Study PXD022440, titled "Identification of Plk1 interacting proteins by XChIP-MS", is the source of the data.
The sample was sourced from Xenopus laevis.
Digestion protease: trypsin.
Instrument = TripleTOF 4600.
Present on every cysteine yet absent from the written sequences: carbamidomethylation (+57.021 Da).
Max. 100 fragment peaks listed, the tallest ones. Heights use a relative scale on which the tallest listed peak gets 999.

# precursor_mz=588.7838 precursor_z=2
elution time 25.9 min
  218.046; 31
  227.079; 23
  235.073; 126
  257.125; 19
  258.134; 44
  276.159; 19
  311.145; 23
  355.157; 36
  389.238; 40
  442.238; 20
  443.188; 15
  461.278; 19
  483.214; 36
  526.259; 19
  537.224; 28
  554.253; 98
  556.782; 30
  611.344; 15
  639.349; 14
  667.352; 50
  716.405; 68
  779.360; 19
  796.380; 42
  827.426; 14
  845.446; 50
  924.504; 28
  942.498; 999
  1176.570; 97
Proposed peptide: SM[Oxidation]PEQQALEK [50%]; else SM[Oxidation]PEQQAIEK [50%]
Precursor neutral mass: 1175.553 Da
Interpreted peaks, taking the likeliest candidate: 235.073 [b2]; 257.125 [internal QQ]; 276.159 [y2]; 389.238 [y3]; 442.238 [internal QALE]; 667.352 [internal PEQQAL]; 716.405 [y6]; 827.426 [y7-H2O]; 845.446 [y7]; 924.504 [y8-H2O]; 942.498 [y8]; 1176.570 [prec]